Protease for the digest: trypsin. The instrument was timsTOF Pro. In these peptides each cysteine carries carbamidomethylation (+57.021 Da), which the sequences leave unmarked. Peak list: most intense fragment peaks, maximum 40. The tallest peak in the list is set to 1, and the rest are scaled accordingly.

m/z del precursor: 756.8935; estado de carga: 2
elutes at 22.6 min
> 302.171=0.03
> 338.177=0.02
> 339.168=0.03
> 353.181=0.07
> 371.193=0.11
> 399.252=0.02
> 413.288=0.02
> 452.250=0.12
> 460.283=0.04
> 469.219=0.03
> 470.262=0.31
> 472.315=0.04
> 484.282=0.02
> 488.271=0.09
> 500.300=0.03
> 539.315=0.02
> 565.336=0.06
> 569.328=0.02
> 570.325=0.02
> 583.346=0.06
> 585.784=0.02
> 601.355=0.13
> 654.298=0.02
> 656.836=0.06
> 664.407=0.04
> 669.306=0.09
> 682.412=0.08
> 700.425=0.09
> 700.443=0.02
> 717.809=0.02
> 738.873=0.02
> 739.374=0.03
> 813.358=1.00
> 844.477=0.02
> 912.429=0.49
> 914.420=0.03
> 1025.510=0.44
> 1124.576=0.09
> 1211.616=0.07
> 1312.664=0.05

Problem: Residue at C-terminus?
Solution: Arginine, written R.

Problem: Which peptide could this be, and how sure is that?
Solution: SITSVLVGSEAMYR, 99%

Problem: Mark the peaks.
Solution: 302.17 b3 | 338.18 y2 | 371.19 b4-H2O | 469.22 y3 | 470.26 b5-H2O | 488.27 b5 | 583.35 b6-H2O | 601.36 b6 | 656.84 y12++ | 669.31 y5 | 682.41 b7-H2O | 700.43 b7 | 813.36 y7 | 844.48 b9 | 912.43 y8 | 1025.51 y9 | 1124.58 y10 | 1211.62 y11 | 1312.66 y12

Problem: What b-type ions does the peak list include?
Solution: b3, b5, b6, b7 and b9.

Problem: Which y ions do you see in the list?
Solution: y2, y3, y5, y7, y8, y9, y10, y11 and y12.

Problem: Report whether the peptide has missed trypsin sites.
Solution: None.

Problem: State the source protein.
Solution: glucan 1,3-beta-glucosidase (BOH78_2598, A0A099P0V1, Pichia kudriavzevii), residues 113 to 126.